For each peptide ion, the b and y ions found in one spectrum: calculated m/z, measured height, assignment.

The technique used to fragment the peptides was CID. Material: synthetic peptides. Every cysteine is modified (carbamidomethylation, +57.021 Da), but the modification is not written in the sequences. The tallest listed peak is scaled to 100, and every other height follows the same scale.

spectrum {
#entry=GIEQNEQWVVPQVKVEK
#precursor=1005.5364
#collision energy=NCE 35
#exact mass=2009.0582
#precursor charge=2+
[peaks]
(375.2238 2)(y3) (503.3188 5)(y4) (602.3872 3)(y5) (671.2995 3)(b6) (730.4457 2)(y6) (734.9116 1)(y12²⁺)
(791.9330 5)(y13²⁺) (799.3581 3)(b7) (827.4985 100)(y7) (855.9623 6)(y14²⁺) (867.9623 3)(b15²⁺) (920.4836 7)(y15²⁺)
(926.5670 35)(y8) (932.4836 5)(b16²⁺) (977.0256 6)(y16²⁺) (985.4374 7)(b8) (1025.6354 15)(y9) (1084.5059 11)(b9)
(1183.5742 25)(b10) (1211.7147 17)(y10) (1280.6270 1)(b11) (1339.7732 8)(y11) (1408.6855 2)(b12) (1468.8158 5)(y12)
(1507.7540 5)(b13) (1582.8588 3)(y13) (1635.8489 2)(b14) (1734.9174 4)(b15) (1863.9600 2)(b16)
}

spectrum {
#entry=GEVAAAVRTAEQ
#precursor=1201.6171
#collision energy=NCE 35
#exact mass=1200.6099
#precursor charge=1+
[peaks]
(499.2511 2)(b6) (598.3195 3)(b7) (604.3049 2)(y5) (703.3734 2)(y6) (754.4206 14)(b8) (774.4105 2)(y7)
(845.4476 5)(y8) (855.4683 3)(b9) (916.4847 3)(y9) (926.5054 10)(b10) (1015.5531 67)(y10) (1055.5480 100)(b11)
}

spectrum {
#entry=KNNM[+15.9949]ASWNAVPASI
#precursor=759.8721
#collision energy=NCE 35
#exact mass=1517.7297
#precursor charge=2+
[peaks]
(387.2238 52)(y4) (486.2922 4)(y5) (566.7639 1)(b10²⁺) (575.2606 1)(b5) (650.8088 5)(b12²⁺) (662.2927 2)(b6)
(671.3723 2)(y7) (694.3248 8)(b13²⁺) (848.3719 3)(b7) (857.4516 1)(y8) (962.4149 2)(b8) (1033.4520 5)(b9)
(1132.5204 100)(b10)
}

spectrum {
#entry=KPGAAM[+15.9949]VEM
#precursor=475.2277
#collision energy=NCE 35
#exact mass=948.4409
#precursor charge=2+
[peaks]
(150.0583 23)(y1) (213.1290 4)(b5²⁺) (226.1550 5)(b2) (279.1009 14)(y2) (286.6467 2)(b6²⁺) (336.1809 5)(b7²⁺)
(354.2136 6)(b4) (378.1693 8)(y3) (400.7022 68)(b8²⁺) (425.2507 5)(b5) (525.2047 2)(y4) (572.2861 18)(b6)
(596.2418 7)(y5) (671.3545 54)(b7) (724.3004 4)(y7) (800.3971 100)(b8)
}